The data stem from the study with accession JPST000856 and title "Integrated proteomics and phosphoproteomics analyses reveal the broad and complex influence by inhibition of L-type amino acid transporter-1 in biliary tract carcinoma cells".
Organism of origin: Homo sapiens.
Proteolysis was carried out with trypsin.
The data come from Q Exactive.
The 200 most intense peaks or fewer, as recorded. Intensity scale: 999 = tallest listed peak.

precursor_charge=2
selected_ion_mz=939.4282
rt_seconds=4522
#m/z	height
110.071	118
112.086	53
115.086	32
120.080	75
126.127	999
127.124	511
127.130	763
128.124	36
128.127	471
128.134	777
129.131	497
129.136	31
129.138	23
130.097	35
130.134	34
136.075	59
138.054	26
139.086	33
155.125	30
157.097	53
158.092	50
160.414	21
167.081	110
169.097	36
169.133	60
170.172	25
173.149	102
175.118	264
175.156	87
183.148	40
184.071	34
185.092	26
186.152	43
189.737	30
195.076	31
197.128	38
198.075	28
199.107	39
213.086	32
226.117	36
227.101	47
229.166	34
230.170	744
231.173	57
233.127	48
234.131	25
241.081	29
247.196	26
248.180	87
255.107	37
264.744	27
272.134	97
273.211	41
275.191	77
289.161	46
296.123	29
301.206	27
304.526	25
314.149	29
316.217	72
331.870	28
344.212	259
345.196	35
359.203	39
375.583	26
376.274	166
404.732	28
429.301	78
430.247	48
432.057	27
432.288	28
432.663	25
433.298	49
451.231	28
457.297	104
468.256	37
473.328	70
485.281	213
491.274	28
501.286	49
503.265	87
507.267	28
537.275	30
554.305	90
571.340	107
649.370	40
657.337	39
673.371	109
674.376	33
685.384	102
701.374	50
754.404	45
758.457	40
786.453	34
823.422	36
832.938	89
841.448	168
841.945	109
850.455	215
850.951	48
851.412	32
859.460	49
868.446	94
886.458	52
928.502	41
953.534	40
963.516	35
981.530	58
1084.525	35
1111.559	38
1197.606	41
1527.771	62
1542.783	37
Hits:
* [TMT6plex]-NLNNS[Phospho]NLFS[Phospho]PVNR | confident, 99%
Modifications: a TMT 6/10/11-plex tag on the N-terminus, phosphorylation on S5 and phosphorylation on S9
Precursor mass error: -1.0 ppm
Share of listed intensity explained: 62%
Backbone bonds with an ion: 7 of 12
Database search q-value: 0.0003
Source protein: Nuclear pore complex protein Nup98-Nup96 (NUP98, P52948)
Taxon: Homo sapiens
Fragment matches:
175.118 → y1
289.161 → y2
485.281 → y4
344.212 → b1
457.297 → b2
571.340 → b3
685.384 → b4
158.092 → y1-NH3
272.134 → y2-NH3
468.256 → y4-NH3
701.374 → y6-H3PO4
928.502 → y8-H3PO4
754.404 → b5-H3PO4
868.446 → b6-H3PO4
981.530 → b7-H3PO4
316.217 → a1
429.301 → a2
112.086 → immonium R-NH3
120.080 → immonium F
230.170 → cleaved tag
126.127 → reporter ion
127.124 → reporter ion
127.130 → reporter ion
128.124 → reporter ion
128.127 → reporter ion
128.134 → reporter ion
129.131 → reporter ion
129.136 → reporter ion
129.138 → reporter ion
130.134 → reporter ion
231.173 → cleaved tag 13C